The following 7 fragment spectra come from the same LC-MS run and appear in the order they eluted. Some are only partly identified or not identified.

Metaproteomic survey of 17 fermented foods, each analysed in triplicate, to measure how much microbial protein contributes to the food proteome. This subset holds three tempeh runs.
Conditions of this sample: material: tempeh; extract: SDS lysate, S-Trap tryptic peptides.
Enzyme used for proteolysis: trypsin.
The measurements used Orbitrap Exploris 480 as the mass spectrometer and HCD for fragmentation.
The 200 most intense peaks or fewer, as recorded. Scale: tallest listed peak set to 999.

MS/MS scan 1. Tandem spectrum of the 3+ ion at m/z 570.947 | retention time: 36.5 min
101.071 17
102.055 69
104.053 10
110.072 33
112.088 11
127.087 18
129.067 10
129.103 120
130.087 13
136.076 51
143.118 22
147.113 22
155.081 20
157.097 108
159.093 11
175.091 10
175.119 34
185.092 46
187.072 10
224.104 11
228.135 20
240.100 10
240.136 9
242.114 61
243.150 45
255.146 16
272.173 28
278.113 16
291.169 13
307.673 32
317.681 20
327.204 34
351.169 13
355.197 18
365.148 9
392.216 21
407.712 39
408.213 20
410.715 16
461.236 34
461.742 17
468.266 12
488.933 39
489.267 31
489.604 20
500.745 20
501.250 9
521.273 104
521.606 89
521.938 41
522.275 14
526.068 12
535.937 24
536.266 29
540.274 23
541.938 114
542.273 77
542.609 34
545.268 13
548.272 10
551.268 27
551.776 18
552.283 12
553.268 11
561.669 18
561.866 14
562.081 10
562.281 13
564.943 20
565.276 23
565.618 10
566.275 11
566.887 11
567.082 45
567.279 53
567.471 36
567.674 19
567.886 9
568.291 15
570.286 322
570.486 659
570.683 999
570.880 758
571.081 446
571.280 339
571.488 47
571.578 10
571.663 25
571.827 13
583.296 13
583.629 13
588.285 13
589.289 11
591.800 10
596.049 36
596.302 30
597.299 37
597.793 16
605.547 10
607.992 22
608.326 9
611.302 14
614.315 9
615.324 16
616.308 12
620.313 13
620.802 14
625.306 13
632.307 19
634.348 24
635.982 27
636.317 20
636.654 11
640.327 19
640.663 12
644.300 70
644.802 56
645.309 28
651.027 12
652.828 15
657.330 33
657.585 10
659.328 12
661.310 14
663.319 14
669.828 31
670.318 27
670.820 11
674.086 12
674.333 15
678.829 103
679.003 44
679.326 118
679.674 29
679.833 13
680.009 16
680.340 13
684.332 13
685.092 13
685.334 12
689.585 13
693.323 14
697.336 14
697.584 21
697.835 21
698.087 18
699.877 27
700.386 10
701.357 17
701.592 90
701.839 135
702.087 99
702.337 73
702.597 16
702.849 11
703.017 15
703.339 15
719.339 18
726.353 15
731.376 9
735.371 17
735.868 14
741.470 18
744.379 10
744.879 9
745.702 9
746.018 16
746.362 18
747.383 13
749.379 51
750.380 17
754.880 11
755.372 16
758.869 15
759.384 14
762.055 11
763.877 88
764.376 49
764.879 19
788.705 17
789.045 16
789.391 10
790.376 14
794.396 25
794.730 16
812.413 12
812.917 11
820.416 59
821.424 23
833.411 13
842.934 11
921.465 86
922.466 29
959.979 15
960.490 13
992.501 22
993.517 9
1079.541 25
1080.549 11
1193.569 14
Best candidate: SPGIYNSATADNKTGSK, firm, 99%
Peak assignments:
y1-H2O: 129.10
y1-NH3: 130.09
immonium Y: 136.08
y1: 147.11
a2: 157.10
b2: 185.09
b3-H2O: 224.10
b3: 242.11
y3: 291.17
y6++: 317.68
a4: 327.20
b4: 355.20
internal-YNS: 365.15
y4: 392.22
y8++: 410.72
y9++: 461.24
y11++: 540.27
y16+++: 541.94
y16+++ iso1: 542.27
y16+++ iso2: 542.61
precursor-H2O+++: 564.94
precursor-NH3+++: 565.28
y12-H2O++: 588.29
y12++: 597.30
b6: 632.31
y6: 634.35
y13-H2O++: 669.83
y13-NH3++: 670.32
y13-NH3++ iso1: 670.82
y13++: 678.83
y13++ iso1: 679.33
y13++ iso2: 679.83
y13++ iso3: 680.34
b14-H2O++: 701.84
b14-H2O++ iso1: 702.34
b7: 719.34
y14-H2O++: 726.35
y7-H2O: 731.38
y14++: 735.37
y14++ iso1: 735.87
y7: 749.38
y7 iso1: 750.38
y15-H2O++: 754.88
y15-NH3++: 755.37
y15++: 763.88
y15++ iso1: 764.38
y15++ iso2: 764.88
b8: 790.38
y16++: 812.41
y16++ iso1: 812.92
y8: 820.42
y8 iso1: 821.42
y9: 921.47
y9 iso1: 922.47
y10: 992.50
y11: 1079.54
y11 iso1: 1080.55
y12: 1193.57

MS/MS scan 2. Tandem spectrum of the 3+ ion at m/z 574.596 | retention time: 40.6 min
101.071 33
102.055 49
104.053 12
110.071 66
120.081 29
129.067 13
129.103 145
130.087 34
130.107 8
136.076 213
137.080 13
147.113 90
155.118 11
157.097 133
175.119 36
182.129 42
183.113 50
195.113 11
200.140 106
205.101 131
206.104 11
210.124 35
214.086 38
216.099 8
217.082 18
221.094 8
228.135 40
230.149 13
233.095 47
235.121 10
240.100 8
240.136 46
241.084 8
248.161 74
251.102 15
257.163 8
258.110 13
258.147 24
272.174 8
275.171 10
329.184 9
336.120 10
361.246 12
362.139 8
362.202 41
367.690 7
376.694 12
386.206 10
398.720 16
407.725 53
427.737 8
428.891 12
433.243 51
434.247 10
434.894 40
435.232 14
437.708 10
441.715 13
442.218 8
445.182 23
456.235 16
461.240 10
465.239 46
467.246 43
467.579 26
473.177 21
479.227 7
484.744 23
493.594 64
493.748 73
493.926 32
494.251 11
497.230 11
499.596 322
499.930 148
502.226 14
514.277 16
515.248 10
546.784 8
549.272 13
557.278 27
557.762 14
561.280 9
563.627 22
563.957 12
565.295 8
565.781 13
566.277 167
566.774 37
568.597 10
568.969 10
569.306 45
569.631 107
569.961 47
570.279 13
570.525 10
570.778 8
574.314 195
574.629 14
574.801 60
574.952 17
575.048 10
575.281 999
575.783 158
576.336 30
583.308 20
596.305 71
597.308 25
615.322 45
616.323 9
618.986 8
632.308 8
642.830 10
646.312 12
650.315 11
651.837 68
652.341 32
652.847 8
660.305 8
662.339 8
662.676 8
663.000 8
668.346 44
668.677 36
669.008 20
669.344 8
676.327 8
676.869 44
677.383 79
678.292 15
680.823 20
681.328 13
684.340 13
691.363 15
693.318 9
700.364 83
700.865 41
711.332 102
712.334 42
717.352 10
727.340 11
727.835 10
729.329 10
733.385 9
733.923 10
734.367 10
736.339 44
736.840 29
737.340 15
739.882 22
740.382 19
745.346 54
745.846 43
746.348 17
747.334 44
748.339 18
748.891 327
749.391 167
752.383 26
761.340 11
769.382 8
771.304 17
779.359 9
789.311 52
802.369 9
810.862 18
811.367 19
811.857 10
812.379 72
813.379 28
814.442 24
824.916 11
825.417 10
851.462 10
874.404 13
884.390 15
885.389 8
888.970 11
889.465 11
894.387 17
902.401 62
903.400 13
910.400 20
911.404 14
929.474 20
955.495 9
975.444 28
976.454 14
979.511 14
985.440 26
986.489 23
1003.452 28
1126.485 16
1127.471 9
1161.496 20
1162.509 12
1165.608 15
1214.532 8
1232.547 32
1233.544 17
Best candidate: TMEKAGEYTDYASQK, firm, 99%
Peak assignments:
immonium Q: 101.07
immonium E: 102.06
immonium M: 104.05
y1-H2O: 129.10
y1-NH3: 130.09
y1-H2O iso1: 130.11
immonium Y: 136.08
immonium Y iso1: 137.08
y1: 147.11
a2: 205.10
a2 iso1: 206.10
b2: 233.10
internal-AGE-H2O: 240.10
y2-H2O: 257.16
internal-AGE: 258.11
y2-NH3: 258.15
y2: 275.17
internal-EKA: 329.18
b3: 362.14
y3: 362.20
internal-EKAG: 386.21
y4: 433.24
y4 iso1: 434.25
y13+++: 497.23
precursor-H2O+++: 568.60
y5: 596.31
y5 iso1: 597.31
y12++: 680.82
y12++ iso1: 681.33
y6-H2O: 693.32
y6: 711.33
y6 iso1: 712.33
b7-H2O: 729.33
y13-H2O++: 736.34
y13-H2O++ iso1: 736.84
y13-H2O++ iso2: 737.34
y13++: 745.35
y13++ iso1: 745.85
y13++ iso2: 746.35
b7: 747.33
b7 iso1: 748.34
y14++: 810.86
y14++ iso1: 811.37
y7: 812.38
y7 iso1: 813.38
b8: 910.40
b8 iso1: 911.40
y8: 975.44
y8 iso1: 976.45
y11-H2O: 1214.53
y11: 1232.55
y11 iso1: 1233.54

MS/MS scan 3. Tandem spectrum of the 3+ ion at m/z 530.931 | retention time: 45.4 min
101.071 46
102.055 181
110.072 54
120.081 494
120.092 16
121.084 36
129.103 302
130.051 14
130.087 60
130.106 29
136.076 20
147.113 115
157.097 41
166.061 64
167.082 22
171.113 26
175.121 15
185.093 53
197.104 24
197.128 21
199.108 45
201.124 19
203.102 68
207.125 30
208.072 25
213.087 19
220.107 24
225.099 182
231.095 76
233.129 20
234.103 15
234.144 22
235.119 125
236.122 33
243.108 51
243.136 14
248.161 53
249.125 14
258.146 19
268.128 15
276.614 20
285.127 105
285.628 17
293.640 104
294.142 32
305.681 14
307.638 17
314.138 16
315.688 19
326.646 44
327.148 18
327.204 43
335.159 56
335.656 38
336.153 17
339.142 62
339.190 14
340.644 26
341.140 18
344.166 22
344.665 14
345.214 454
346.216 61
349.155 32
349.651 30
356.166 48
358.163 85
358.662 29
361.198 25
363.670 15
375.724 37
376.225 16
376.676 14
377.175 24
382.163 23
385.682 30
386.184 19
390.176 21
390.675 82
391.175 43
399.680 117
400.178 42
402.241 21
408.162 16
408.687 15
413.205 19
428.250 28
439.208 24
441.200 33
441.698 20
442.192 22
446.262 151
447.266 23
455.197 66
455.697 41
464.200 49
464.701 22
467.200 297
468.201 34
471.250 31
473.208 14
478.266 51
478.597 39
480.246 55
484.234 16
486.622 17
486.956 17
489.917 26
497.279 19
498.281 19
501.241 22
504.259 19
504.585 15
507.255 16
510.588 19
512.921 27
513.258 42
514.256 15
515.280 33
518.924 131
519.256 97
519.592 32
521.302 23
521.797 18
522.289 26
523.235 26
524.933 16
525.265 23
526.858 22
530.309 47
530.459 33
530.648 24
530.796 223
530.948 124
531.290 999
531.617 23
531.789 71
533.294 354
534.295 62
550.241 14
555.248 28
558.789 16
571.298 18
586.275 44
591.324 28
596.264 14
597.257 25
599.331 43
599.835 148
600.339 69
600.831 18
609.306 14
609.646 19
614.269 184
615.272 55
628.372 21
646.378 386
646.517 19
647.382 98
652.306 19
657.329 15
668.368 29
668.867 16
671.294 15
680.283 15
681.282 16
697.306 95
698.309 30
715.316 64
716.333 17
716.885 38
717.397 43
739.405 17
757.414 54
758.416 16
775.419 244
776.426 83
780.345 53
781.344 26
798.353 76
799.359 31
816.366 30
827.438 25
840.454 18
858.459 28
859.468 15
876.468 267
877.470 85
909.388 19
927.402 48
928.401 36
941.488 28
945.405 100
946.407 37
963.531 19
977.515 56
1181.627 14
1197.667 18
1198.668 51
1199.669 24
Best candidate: SHNQFTTELSTPTK, firm, 99%
Peak assignments:
immonium Q: 101.07
immonium E: 102.06
immonium H: 110.07
immonium F: 120.08
immonium F iso1: 121.08
y1-H2O: 129.10
y1-NH3: 130.09
y1-H2O iso1: 130.11
y1: 147.11
internal-TP-CO: 171.11
internal-TT-H2O: 185.09
a2: 197.10
internal-TP: 199.11
internal-LS: 201.12
internal-TT: 203.10
b2: 225.10
b4++: 234.10
internal-NQ: 243.11
internal-EL: 243.14
y2: 248.16
internal-FT: 249.13
y5-H2O++: 258.15
b5++: 307.64
y3-H2O: 327.20
b3: 339.14
y3: 345.21
y3 iso1: 346.22
b6-H2O++: 349.16
b6-NH3++: 349.65
b6++: 358.16
b6++ iso1: 358.66
internal-NQF: 390.18
b7-H2O++: 399.68
b7-H2O++ iso1: 400.18
b7++: 408.69
y4-H2O: 428.25
a4: 439.21
y4: 446.26
y4 iso1: 447.27
b8-H2O++: 464.20
b8-H2O++ iso1: 464.70
b4: 467.20
b4 iso1: 468.20
b8++: 473.21
y5-H2O: 515.28
y5: 533.29
y5 iso1: 534.30
a5: 586.28
b5-H2O: 596.26
b5: 614.27
b5 iso1: 615.27
y6-H2O: 628.37
y6: 646.38
y6 iso1: 647.38
b6-H2O: 697.31
b6-H2O iso1: 698.31
b6: 715.32
y7-H2O: 757.41
y7-H2O iso1: 758.42
y7: 775.42
y7 iso1: 776.43
b7-H2O: 798.35
b7-H2O iso1: 799.36
b7: 816.37
y8-H2O: 858.46
y8-H2O iso1: 859.47
y8: 876.47
y8 iso1: 877.47
b8-H2O: 927.40
b8-H2O iso1: 928.40
b8: 945.41
b8 iso1: 946.41
y9: 977.52

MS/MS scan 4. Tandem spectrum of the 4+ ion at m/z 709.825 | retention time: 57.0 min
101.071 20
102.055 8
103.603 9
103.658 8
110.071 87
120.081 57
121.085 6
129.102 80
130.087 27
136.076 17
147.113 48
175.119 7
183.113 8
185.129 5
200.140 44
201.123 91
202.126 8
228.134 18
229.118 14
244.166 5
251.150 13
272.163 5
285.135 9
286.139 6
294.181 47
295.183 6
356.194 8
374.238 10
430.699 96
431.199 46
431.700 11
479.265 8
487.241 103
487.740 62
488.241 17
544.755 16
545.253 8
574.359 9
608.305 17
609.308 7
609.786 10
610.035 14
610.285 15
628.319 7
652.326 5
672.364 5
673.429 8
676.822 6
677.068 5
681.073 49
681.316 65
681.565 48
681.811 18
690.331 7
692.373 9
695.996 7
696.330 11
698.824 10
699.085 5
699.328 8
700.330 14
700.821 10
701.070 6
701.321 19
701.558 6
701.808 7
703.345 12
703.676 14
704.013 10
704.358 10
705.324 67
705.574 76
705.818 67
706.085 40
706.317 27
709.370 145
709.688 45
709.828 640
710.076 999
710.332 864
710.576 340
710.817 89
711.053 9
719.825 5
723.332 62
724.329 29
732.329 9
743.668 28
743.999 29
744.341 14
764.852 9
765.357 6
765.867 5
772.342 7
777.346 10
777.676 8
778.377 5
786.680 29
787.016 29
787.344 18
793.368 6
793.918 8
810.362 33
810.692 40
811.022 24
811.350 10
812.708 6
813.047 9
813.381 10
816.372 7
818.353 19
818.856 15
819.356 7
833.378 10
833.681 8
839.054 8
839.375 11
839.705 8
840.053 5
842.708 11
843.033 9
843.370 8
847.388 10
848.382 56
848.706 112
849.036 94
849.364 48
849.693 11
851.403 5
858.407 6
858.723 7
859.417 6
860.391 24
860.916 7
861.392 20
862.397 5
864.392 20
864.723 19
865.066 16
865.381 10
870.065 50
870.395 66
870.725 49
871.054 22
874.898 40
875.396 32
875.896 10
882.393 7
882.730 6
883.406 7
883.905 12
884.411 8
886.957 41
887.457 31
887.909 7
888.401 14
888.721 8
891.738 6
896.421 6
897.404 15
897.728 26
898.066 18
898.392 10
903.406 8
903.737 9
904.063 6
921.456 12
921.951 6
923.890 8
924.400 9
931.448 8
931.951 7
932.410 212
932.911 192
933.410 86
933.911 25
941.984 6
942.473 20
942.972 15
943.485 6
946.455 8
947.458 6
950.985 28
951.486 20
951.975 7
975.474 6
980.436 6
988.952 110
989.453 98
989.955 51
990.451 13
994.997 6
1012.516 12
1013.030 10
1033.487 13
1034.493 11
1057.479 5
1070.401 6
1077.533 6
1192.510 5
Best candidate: DIGDINRTNERDEGYDLHDEANFK, firm, 99%
Peak assignments:
immonium E: 102.06
immonium H: 110.07
immonium F: 120.08
immonium F iso1: 121.09
y1-H2O: 129.10
y1-NH3: 130.09
immonium Y: 136.08
y1: 147.11
internal-IN-CO: 200.14
a2: 201.12
a2 iso1: 202.13
internal-IN: 228.13
b2: 229.12
internal-LH: 251.15
internal-IGD: 286.14
y2: 294.18
y2 iso1: 295.18
y7++: 430.70
y7++ iso1: 431.20
y7++ iso2: 431.70
y4: 479.27
y8++: 487.24
y8++ iso1: 487.74
y8++ iso2: 488.24
y9++: 544.76
y9++ iso1: 545.25
y5: 608.31
y5 iso1: 609.31
b6-H2O: 610.29
y23++++: 681.07
b12++: 700.33
b18+++: 705.32
precursor-NH3++++: 705.57
precursor++++: 709.83
precursor++++ iso1: 710.08
precursor++++ iso2: 710.33
precursor++++ iso3: 710.58
y6: 723.33
y6 iso1: 724.33
b19+++: 743.67
b19+++ iso1: 744.00
b13++: 764.85
b13++ iso1: 765.36
b20+++: 786.68
b20+++ iso1: 787.02
b20+++ iso2: 787.34
b14++: 793.37
b21+++: 810.36
b21+++ iso1: 810.69
b21+++ iso2: 811.02
b21+++ iso3: 811.35
y20+++: 812.71
y20+++ iso1: 813.05
y20+++ iso2: 813.38
y7: 860.39
y7 iso1: 861.39
y7 iso2: 862.40
y22+++: 870.07
y22+++ iso1: 870.40
y22+++ iso2: 870.73
y22+++ iso3: 871.05
b15++: 874.90
b15++ iso1: 875.40
b15++ iso2: 875.90
b23+++: 897.40
b16-NH3++: 923.89
b16-NH3++ iso1: 924.40
b16++: 932.41
b16++ iso1: 932.91
b16++ iso2: 933.41
b16++ iso3: 933.91
b17-NH3++: 980.44
b17++: 988.95
b17++ iso1: 989.45
b17++ iso2: 989.96
b17++ iso3: 990.45
b18++: 1057.48

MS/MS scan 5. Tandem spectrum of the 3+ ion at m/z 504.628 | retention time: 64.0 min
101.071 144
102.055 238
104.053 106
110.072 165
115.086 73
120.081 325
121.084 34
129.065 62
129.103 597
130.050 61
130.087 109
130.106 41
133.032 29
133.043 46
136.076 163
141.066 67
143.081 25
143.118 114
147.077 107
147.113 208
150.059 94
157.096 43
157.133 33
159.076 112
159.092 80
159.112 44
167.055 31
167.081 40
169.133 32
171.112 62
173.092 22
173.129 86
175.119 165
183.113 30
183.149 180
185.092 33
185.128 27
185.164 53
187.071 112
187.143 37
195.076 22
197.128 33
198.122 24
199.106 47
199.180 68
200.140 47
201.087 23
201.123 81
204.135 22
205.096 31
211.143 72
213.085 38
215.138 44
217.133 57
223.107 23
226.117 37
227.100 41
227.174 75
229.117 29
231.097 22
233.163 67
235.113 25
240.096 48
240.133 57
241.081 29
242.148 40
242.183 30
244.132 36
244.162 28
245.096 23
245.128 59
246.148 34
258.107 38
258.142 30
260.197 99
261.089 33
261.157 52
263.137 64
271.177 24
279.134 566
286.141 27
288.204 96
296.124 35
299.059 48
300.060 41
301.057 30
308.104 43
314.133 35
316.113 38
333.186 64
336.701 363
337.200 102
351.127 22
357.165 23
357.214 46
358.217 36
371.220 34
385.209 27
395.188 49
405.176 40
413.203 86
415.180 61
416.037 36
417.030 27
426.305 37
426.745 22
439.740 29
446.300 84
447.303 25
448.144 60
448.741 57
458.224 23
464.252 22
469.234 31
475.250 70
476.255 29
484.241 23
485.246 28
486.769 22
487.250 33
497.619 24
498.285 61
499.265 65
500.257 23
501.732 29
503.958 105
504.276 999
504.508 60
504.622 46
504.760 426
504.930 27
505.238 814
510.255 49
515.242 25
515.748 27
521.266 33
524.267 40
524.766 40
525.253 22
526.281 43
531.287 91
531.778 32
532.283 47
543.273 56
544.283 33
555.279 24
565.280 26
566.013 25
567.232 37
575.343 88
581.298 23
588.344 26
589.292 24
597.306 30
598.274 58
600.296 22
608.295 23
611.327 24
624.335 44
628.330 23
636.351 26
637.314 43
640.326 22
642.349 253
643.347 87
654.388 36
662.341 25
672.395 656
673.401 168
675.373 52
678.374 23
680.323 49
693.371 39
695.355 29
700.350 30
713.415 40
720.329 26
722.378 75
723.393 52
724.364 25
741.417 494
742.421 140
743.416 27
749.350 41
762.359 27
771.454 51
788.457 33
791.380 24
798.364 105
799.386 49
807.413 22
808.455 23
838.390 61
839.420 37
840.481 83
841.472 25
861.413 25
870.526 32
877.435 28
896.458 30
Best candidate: GEEVKVVVPESVLK, firm, 99%
Peak assignments:
immonium E: 102.06
y1-H2O: 129.10
y1-NH3: 130.09
y1-H2O iso1: 130.11
y1: 147.11
a2: 159.08
b2: 187.07
y4-NH3++: 215.14
y2: 260.20
b5-H2O++: 263.14
internal-PES-H2O: 296.12
internal-PES: 314.13
b3: 316.11
y6++: 336.70
y6++ iso1: 337.20
internal-EVK: 357.21
internal-VPES: 413.20
b4: 415.18
internal-VKVV: 426.31
y4: 446.30
y4 iso1: 447.30
b5: 543.27
y5: 575.34
b6-H2O: 624.34
b6: 642.35
b6 iso1: 643.35
y6-H2O: 654.39
y6: 672.40
y6 iso1: 673.40
a7: 713.42
b7-H2O: 723.39
b7: 741.42
b7 iso1: 742.42
y7: 771.45
b8: 840.48
y8: 870.53

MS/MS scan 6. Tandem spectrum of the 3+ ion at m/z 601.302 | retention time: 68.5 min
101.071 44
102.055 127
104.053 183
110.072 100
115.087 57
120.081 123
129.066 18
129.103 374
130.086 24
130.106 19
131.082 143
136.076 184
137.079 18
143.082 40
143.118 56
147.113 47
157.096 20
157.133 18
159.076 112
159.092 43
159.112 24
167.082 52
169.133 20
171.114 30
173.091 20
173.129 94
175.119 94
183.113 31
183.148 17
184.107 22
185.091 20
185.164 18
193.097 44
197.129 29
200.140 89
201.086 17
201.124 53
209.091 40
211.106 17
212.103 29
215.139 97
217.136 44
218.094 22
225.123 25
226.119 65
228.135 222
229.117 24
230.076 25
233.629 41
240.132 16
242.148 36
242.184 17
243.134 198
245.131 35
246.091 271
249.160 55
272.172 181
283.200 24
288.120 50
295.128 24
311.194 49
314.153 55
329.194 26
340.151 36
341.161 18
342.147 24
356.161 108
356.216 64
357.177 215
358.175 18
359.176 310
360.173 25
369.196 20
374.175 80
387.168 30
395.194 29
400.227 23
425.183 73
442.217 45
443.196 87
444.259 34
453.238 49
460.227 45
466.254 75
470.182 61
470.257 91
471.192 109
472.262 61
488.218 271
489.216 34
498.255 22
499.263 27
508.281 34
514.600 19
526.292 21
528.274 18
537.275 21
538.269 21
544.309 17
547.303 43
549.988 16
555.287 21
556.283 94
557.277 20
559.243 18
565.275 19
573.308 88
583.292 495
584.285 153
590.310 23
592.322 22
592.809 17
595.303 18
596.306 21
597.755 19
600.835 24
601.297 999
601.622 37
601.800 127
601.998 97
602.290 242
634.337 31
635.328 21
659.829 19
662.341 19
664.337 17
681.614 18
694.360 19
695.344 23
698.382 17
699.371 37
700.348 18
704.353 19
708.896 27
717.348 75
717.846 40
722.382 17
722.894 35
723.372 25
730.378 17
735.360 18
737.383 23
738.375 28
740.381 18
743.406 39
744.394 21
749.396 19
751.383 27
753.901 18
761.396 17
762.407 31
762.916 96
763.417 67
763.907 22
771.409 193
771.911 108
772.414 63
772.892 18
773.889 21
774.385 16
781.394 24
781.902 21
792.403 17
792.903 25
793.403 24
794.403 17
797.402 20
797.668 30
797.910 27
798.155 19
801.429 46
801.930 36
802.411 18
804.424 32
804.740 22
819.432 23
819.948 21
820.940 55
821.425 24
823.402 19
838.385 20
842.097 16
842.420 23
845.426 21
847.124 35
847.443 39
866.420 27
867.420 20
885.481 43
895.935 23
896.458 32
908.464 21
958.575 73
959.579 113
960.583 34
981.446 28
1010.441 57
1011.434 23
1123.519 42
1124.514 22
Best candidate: unknown

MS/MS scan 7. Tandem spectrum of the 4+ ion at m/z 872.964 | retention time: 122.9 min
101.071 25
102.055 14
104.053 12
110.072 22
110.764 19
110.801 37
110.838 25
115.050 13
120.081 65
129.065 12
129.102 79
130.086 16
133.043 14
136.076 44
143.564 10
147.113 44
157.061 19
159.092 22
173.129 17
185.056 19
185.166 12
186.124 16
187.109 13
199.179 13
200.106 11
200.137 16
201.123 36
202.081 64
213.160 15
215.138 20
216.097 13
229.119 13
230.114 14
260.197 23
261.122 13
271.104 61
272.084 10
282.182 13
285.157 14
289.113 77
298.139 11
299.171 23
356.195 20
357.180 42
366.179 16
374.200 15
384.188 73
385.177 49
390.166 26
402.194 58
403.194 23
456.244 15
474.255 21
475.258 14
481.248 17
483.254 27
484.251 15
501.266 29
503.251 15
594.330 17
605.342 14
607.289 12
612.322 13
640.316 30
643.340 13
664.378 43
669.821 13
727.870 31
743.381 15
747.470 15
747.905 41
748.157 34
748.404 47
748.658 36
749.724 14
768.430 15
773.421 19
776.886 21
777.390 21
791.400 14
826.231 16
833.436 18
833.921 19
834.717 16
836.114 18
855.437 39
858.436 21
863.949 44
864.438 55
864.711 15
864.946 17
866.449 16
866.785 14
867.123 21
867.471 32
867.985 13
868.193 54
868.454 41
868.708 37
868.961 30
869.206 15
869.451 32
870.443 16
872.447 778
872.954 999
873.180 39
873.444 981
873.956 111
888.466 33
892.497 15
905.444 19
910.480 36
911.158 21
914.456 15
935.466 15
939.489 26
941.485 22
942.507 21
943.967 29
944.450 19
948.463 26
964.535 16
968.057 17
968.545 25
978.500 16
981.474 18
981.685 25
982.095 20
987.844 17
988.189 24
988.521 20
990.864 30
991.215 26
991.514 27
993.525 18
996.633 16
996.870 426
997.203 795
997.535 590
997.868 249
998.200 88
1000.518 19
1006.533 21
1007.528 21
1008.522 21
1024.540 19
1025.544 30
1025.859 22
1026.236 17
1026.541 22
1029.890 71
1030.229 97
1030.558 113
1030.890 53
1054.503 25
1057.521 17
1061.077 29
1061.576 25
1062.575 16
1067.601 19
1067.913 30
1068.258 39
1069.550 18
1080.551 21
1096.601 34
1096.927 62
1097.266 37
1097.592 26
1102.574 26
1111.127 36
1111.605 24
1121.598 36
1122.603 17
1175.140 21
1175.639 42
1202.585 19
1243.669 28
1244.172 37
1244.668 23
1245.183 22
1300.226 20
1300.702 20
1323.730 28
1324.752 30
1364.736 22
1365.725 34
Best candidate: SNSLVPYELHEVADAKAEVIDDFAKFNLLLK, good, 90%
Peak assignments:
immonium E: 102.06
immonium H: 110.07
immonium F: 120.08
y1-H2O: 129.10
y1-NH3: 130.09
immonium Y: 136.08
y1: 147.11
internal-SL-CO: 173.13
b2-NH3: 185.06
internal-LV-CO: 185.17
internal-AK: 200.14
internal-SL: 201.12
b2: 202.08
internal-LV: 213.16
internal-EV: 229.12
y2: 260.20
a3: 261.12
b3-H2O: 271.10
b3-NH3: 272.08
b3: 289.11
internal-HEV: 366.18
b4-H2O: 384.19
b4-NH3: 385.18
internal-PYE: 390.17
b4: 402.19
b4 iso1: 403.19
b5-H2O: 483.25
b5: 501.27
internal-PYEL: 503.25
b7-H2O: 743.38
y6: 747.47
y13++: 768.43
precursor-H2O++++: 868.45
precursor-NH3++++: 868.71
precursor-NH3++++ iso1: 868.96
precursor-NH3++++ iso2: 869.21
precursor-NH3++++ iso3: 869.45
y17++: 968.06
y26+++: 996.87
y26+++ iso1: 997.20
y26+++ iso2: 997.54
y26+++ iso3: 997.87
y18++: 1025.54
y27+++: 1029.89
y27+++ iso1: 1030.23
y27+++ iso2: 1030.56
y27+++ iso3: 1030.89
y19++: 1061.08
y19++ iso1: 1061.58
y28+++: 1067.60
y29+++: 1096.60
y29+++ iso1: 1096.93
y29+++ iso2: 1097.27
y29+++ iso3: 1097.59
y21++: 1175.14
y21++ iso1: 1175.64
y22++: 1243.67
y22++ iso1: 1244.17
y22++ iso2: 1244.67
y23++: 1300.23
y11: 1323.73
y24++: 1364.74